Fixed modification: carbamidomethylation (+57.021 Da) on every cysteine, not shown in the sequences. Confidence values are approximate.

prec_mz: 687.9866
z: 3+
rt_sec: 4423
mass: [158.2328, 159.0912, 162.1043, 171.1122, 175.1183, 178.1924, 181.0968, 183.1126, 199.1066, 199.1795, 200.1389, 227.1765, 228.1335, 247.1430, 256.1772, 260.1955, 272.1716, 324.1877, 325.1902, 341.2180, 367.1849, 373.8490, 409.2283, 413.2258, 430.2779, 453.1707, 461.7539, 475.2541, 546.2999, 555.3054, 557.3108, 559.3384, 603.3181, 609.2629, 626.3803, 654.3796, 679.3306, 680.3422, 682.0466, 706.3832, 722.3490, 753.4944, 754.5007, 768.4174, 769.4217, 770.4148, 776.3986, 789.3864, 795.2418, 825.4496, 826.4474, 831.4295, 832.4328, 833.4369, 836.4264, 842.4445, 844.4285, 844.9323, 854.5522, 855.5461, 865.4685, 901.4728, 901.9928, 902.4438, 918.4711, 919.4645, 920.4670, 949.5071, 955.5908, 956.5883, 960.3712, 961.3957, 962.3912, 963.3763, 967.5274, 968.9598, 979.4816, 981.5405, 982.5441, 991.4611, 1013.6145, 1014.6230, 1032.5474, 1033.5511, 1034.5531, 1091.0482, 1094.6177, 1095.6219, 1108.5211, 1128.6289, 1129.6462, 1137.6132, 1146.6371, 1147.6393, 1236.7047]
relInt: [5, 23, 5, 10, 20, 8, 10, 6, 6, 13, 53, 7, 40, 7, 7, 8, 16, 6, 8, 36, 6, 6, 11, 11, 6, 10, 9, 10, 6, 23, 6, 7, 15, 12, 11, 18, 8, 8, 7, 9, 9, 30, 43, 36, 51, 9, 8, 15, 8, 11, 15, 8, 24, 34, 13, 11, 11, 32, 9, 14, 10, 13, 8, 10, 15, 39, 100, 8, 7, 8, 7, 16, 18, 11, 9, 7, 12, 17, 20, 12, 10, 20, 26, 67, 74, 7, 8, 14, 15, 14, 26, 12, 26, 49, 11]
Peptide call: MNEHLLFWSDWGHHPR (90%)
Elemental formula: C95H128N28O23S
Calculated mass: 2060.9428 Da
Error: -2.3 ppm
Share of listed intensity explained: 8%
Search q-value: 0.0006
Protein: Low-density lipoprotein receptor-related protein 2 (LRP2, P98164)
Residues: 1563-1578
Order not shown by the fragments: M1-E3, H4-W8, S9-D10
Annotated peaks: W immonium 159.0912 | y1 175.1183 | y2 272.1716 | y3 409.2283 | y4 546.2999 | y5 603.3181 | y6 789.3864 | y13++ 844.4285 | y8 991.4611
Likely co-fragmented peptide: VRAPMVNPTLGVHEADLLK (3+), giving b2 256.1772 | b6 654.3796 | b7 768.4174 | y7 825.4496 | y9 981.5405

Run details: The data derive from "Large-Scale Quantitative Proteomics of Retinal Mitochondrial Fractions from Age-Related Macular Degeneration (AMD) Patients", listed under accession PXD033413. The biological source of the sample is Homo sapiens. Protease used: trypsin. Acquisition instrument: Orbitrap Fusion Lumos.